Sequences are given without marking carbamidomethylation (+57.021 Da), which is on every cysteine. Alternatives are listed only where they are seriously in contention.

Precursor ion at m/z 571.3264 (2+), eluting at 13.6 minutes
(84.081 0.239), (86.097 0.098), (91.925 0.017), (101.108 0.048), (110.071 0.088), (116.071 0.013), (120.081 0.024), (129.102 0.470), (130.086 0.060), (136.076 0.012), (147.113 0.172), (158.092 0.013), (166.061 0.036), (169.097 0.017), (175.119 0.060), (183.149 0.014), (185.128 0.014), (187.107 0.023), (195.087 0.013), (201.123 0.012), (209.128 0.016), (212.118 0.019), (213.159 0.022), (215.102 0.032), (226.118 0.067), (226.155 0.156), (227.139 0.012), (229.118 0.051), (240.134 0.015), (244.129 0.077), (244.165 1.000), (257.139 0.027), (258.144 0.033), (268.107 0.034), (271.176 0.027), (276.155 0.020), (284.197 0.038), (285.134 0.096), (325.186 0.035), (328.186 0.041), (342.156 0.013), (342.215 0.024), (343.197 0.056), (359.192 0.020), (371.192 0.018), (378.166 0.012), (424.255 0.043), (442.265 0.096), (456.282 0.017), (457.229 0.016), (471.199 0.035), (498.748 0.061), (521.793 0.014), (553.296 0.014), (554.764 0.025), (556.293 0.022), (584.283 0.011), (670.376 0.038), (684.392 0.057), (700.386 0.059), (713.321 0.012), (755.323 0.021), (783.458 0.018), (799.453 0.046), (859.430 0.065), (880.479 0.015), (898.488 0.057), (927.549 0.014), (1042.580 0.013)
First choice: VDKVEVLDPK
Certainty: 0.99
Also possible: n/a
PTMs: none
Elemental formula: C51H88N12O17
Error: -0.7 ppm
Matched intensity: 74%
Protein match: Transcription termination/antitermination protein NusA (nusA, B5Y929)
Position in protein: 289-298
Protein's organism: Coprothermobacter proteolyticus
Residues whose order the peaks leave open: E5-V6
What each peak is:
ion	m/z
Imm-K-NH3	84.08
Imm-L/I	86.10
Imm-K	101.11
y1-H2O	129.10
y1-NH3	130.09
y1	147.11
a2	187.11
internal VE-CO	201.12
internal VL	213.16
b2	215.10
y2-H2O	226.16
y2-NH3	227.14
internal VE	229.12
internal DK	244.13
y2	244.17
b3-H2O	325.19
internal VEV	328.19
b3	343.20
y3	359.19
b4-H2O	424.26
b4	442.27
internal KVEV	456.28
internal EVLD	457.23
y9(2+)	521.79
b5-H2O	553.30
b6	670.38
y6	700.39
b7	783.46
y7	799.45
b8-H2O	880.48
b8	898.49
y8	927.55
y9	1042.58

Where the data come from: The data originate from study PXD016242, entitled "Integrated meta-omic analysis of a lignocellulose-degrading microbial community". Sample details: organism: SEM1b microbial consortium (Ruminiclostridium thermocellum, Coprothermobacter proteolyticus, Methanothermobacter thermautotrophicus and others); material: cells from culture; medium: spruce cellulose medium; time: 13 h. The peptides result from digestion with trypsin. Fragmentation: HCD; instrument: Q Exactive.